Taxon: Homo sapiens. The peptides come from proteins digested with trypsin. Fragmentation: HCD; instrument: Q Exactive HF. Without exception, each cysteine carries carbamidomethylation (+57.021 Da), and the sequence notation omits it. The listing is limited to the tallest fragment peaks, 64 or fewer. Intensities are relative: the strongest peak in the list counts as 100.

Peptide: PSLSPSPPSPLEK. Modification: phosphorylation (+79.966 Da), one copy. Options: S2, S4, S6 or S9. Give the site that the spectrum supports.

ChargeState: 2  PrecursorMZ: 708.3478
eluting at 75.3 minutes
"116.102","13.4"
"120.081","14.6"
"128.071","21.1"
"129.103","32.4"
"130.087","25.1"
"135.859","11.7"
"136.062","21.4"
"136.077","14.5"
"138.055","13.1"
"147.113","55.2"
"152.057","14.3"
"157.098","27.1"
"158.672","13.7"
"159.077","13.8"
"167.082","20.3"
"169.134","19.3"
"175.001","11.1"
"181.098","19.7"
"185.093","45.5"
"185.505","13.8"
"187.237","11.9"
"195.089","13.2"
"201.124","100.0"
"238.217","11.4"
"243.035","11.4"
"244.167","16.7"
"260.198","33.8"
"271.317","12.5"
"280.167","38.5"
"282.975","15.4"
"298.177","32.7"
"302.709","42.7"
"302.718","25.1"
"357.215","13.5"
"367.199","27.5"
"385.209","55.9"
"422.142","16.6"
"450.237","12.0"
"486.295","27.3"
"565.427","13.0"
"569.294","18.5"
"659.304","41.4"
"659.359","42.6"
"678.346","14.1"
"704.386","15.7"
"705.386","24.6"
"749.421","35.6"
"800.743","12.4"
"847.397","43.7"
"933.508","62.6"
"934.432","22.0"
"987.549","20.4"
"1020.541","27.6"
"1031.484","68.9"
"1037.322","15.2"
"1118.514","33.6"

The modification is placed on S9, which gives PSLSPSPPS[+79.9663]PLEK. Agreement with b6 at 569.294 and y7 at 847.397 is found for S9 but not for S6. The observation of b4 at 385.209, y7 at 847.397 and y9 at 1031.484 is consistent with S9 and inconsistent with S4. On the basis of b2 at 185.093, b4 at 385.209 and y9 at 1031.484, the site that fits is S9, not S2.

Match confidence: firm
Labelled peaks: y1-18 at 129.103; y1-17 at 130.087; y1 at 147.113; a2 at 157.098; b2-18 at 167.082; b2 at 185.093; int SL at 201.124; b3-18 at 280.167; b3 at 298.177; a4 at 357.215; b4-18 at 367.199; b4 at 385.209; y4 at 486.295; b6 at 569.294; precursor-98^2 at 659.359; y7-98 at 749.421; y7 at 847.397; y9-98 at 933.508; y8 at 934.432; y10-98 at 1020.541; y9 at 1031.484; y10 at 1118.514